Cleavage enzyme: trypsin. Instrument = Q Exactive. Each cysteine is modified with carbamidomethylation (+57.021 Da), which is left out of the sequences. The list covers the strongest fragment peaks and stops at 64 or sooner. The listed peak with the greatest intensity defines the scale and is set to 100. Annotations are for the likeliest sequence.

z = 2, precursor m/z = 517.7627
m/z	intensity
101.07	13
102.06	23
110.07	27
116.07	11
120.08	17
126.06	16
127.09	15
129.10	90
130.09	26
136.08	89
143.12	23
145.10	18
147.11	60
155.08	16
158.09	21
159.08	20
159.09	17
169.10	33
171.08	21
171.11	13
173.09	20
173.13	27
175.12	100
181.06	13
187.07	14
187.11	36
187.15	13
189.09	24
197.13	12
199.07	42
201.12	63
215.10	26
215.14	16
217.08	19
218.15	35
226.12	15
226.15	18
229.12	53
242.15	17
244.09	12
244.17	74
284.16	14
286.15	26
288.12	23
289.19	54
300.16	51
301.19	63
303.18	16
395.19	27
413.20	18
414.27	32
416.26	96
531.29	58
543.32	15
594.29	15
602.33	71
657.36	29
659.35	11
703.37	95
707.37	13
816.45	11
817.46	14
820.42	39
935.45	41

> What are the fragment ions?
y1 147.11
y2 244.17
y3 301.19
y4 414.27
y5 543.32
y6 657.36
y7 820.42
y8 935.45
b2 215.10
y1-H2O 129.10
y1-NH3 130.09
y2-H2O 226.15
y3-NH3 284.16
a2 187.11
internal-ELG 300.16
immonium E 102.06
immonium Y 136.08

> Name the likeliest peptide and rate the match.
{"VDYNELGPK": "very strong"}

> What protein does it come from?
Chromatin remodeling complex subunit (NCU08840, Q7S8X5), residues 733 to 741.

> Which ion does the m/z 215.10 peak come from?
m/z 215.10 = b2; the first 2 residues (VD), charge 1+.